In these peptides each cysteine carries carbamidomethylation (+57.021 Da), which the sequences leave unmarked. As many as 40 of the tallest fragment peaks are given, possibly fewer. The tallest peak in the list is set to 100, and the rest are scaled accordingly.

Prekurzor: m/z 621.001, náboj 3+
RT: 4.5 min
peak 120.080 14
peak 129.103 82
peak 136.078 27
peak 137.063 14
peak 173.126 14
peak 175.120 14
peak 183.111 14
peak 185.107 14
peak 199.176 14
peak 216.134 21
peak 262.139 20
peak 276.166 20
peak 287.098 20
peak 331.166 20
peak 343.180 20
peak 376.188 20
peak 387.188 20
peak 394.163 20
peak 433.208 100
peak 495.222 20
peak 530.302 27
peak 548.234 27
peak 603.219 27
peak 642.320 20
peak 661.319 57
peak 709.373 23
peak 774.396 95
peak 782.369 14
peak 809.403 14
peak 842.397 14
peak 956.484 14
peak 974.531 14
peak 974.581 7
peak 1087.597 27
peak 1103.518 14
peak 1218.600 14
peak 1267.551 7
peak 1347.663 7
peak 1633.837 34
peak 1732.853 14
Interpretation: KVTVSKDDTIILDGGGDK (prob. 99%)
Modified residues: none
Elemental formula: C79H137N21O30
Labelled peaks: y2 at 262.139, y4 at 376.188, y5 at 433.208, y6 at 548.234, y7 at 661.319, y7(2+) at 331.166, y8 at 774.396, y12 at 1218.600, y16 at 1633.837, b9 at 974.531, b10 at 1087.597, y1-H2O at 129.103, int SK at 216.134, int DGGG at 287.098

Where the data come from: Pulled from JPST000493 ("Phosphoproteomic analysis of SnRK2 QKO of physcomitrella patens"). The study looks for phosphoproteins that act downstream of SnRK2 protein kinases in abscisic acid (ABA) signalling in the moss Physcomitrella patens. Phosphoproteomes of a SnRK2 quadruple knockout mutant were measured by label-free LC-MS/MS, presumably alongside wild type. Conditions of this sample: organism: Physcomitrella patens. Cleaved with trypsin. Note that the instrument was TripleTOF 5600.